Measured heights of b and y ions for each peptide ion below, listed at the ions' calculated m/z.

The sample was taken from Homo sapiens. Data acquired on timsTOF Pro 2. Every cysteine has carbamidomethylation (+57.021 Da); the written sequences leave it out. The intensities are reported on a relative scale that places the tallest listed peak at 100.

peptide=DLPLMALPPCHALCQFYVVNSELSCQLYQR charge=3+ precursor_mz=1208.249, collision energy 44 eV
303.178 49 y2
439.255 33 b4
466.241 41 y3
570.296 44 b5
579.325 28 y4
641.333 32 b6
707.383 24 y5
754.417 50 b7
851.470 16 b8
859.415 56 b15 2+
867.414 23 y6
932.949 20 b16 2+
954.446 33 y7
1014.481 28 b17 2+
1064.015 28 b18 2+
1067.530 23 y8
1113.549 100 b19 2+
1196.573 18 y9
1397.648 10 y11
1435.165 14 y23 2+
1496.716 22 y12
1595.785 42 y13

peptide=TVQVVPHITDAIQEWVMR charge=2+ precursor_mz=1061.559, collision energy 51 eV
329.182 93 b3
428.250 100 b4
527.319 43 b5
591.307 47 y4
624.372 38 b6
720.350 40 y5
761.430 21 b7
848.408 51 y6
874.515 24 b8
961.492 10 y7
975.562 32 b9
1032.530 34 y8
1090.589 56 b10
1147.556 39 y9
1248.604 61 y10
1361.688 5 y11
1498.747 31 y12
1595.800 33 y13

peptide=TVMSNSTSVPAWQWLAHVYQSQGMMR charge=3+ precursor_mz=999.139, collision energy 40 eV
419.189 90 y7 2+
533.239 96 b5
808.351 45 b8
907.419 50 b9
998.491 35 b18 2+
1000.434 71 y8
1044.998 83 y17 2+
1099.502 70 y9
1138.049 100 y19 2+
1188.572 52 y20 2+
1332.626 96 y23 2+

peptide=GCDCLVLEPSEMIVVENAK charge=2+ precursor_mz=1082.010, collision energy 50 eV
493.117 63 b4
560.304 95 y5
606.201 41 b5
659.372 29 y6
705.269 100 b6
772.456 37 y7
818.354 65 b7
903.497 41 y8
947.396 45 b8
1119.571 27 y10
1216.624 71 y11
1345.667 33 y12

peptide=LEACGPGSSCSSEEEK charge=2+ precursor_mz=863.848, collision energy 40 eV
314.171 85 b3
531.223 27 b5
534.241 94 y4
708.305 15 y6
772.329 47 b8
868.335 39 y7
955.367 64 y8
1042.399 59 y9
1099.421 15 y10
1193.456 70 b12
1196.474 100 y11
1253.495 58 y12
1484.563 42 y14

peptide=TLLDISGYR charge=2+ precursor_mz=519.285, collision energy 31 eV
215.139 57 b2
395.204 85 y3
443.250 28 b4
482.236 22 y4
595.320 60 y5
710.347 100 y6
823.431 48 y7
936.515 9 y8

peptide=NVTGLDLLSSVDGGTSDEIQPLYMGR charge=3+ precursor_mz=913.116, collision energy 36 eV
363.181 100 y3
368.694 73 y6 2+
372.188 29 b4
526.244 47 y4
600.299 74 b6
639.328 39 y5
713.383 54 b7
736.381 66 y6
826.467 70 b8
864.440 70 y7
913.499 48 b9
977.524 38 y8
1012.983 65 y19 2+
1099.599 30 b11
1106.566 33 y9
1212.092 6 y23 2+
1214.626 10 b12
1221.593 17 y10
1271.648 33 b13

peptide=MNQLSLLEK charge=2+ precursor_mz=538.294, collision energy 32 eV
374.149 58 b3
487.233 48 b4
589.356 67 y5
687.349 100 b6
702.440 45 y6
830.498 45 y7
929.476 52 b8
944.541 13 y8

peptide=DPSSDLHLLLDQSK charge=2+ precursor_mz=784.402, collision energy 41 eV
234.145 72 y2
362.203 66 y3
477.230 99 y4
590.314 63 y5
615.262 99 b6
703.398 100 y6
752.321 51 b7
816.483 57 y7
865.405 85 b8
953.541 60 y8
978.489 75 b9
1091.573 65 b10
1206.600 90 b11
1355.717 50 y12

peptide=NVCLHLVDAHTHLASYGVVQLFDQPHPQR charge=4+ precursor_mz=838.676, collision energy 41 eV
317.675 64 y5 2+
400.230 27 y3
569.294 60 y9 2+
624.292 32 b5
633.323 27 y10 2+
634.342 36 y5
762.401 22 y6
834.917 100 b15 2+
836.445 40 b7
877.427 41 y7
921.468 22 y16 2+
944.960 51 b17 2+
951.472 37 b8
994.494 30 b18 2+
1024.496 47 y8
1046.540 19 y18 2+
1137.580 4 y9
1164.599 35 b21 2+
1260.615 37 b11
1265.639 10 y10
1295.647 39 b23 2+

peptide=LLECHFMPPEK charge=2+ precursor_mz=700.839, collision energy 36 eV
373.208 49 y3
470.261 100 y4
516.249 21 b4
601.301 33 y5
748.370 26 y6
800.376 21 b6
885.429 20 y7
931.416 25 b7
1045.459 30 y8
1174.502 39 y9

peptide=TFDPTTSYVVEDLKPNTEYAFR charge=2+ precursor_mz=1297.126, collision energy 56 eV
750.330 98 b7
786.378 95 y6
913.394 100 b8
997.474 96 y8
1012.462 59 b9

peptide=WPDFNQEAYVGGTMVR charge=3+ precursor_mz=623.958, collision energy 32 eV
405.228 100 y3
546.235 77 b4
620.318 52 y6
882.450 59 y8
917.379 19 b7

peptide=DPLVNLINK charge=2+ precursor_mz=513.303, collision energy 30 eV
261.156 47 y2
326.171 38 b3
374.240 100 y3
425.239 34 b4
487.324 52 y4
539.282 30 b5
601.367 91 y5
652.366 58 b6
700.435 48 y6
813.519 43 y7